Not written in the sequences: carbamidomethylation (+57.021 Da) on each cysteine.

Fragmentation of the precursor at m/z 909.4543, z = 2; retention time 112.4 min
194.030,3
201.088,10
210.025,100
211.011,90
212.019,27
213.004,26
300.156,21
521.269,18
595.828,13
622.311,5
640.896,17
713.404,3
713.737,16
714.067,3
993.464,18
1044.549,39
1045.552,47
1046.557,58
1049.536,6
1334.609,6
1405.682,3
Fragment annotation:
* 521.269 = y4
* 622.311 = y5 +T
* 993.464 = y9
* 1334.609 = y12 +NNI
* 1405.682 = y13 +A
* 201.088 = b2 +AE
* 300.156 = b3 +V
Candidate peptides:
1) AEVLANNIANADTPNYK, 90%
Mods: none
Monoisotopic mass: 1816.8955 Da
Explained intensity: 15%
Bonds covered: 7 of 16
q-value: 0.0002
Protein's organism: Pseudomonas putida
Measured neutral mass: 1816.894 Da
Residues the ladder does not order: A1-E2, N6-I8, A9-D12, P14-K17

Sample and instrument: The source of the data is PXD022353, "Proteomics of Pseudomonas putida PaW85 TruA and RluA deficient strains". Sample source (organism): Pseudomonas putida KT2440. Experimental condition: strain: PaW85 (KT2440 isogenic); material: whole cells; genotype: rluA deletion; medium: M9 glucose + casamino acids; time: mid-log phase. The digest was prepared with trypsin. Note that the instrument was LTQ Orbitrap XL.